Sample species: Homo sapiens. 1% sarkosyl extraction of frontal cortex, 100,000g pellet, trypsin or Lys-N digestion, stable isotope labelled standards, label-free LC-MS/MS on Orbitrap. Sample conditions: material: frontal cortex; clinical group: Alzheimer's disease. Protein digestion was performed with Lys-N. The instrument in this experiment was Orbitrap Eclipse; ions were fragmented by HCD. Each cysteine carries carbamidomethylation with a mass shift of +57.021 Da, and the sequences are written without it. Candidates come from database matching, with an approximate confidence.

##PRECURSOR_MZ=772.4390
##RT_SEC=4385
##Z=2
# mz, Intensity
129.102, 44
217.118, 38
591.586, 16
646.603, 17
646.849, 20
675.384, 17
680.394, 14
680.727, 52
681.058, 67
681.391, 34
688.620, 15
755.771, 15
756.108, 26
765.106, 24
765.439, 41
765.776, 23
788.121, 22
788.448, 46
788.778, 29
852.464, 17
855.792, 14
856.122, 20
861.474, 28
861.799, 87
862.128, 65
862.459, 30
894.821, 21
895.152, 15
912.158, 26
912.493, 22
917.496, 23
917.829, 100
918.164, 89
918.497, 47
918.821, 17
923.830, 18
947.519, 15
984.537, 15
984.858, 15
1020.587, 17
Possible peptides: unknown
Observed mass: 1542.863 Da